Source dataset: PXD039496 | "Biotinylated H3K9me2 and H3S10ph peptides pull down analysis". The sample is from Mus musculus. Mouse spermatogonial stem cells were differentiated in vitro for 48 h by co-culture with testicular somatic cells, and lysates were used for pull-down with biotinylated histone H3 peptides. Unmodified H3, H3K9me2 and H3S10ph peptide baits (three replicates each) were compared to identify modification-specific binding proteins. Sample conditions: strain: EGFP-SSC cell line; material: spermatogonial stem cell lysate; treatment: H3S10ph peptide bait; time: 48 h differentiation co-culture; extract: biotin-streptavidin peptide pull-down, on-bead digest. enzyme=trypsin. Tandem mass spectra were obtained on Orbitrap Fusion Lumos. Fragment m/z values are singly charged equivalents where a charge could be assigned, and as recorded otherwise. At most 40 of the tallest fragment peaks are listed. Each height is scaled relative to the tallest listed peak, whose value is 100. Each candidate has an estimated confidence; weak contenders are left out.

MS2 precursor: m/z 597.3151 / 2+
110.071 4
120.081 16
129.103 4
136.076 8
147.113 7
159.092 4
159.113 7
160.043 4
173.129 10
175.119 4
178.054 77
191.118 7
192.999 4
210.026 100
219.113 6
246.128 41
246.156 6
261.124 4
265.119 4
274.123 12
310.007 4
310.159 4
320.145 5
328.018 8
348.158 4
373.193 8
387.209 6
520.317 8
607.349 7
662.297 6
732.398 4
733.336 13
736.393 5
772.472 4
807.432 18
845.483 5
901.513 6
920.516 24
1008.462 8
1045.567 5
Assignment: C[Carbamidomethyl]LLAESPYIK (very high, 99%)
Chemical formula: C54H88N12O16S | Precursor error: -0.5 ppm | Explained intensity: 30% | Protein: AP-3 complex subunit delta-1 (Ap3d1, O54774) | Protein positions: 969-978 | Precursor neutral mass: 1192.616 Da | Termini: one end was not made by the enzyme
Peak annotations: y1-18 129.103 | imm. Y 136.076 | y1 147.113 | a2 246.128 | b2 274.123 | int(SPY) 348.158 | b3 387.209 | y4 520.317 | y5 607.349 | y6 736.393 | y7 807.432 | y8 920.516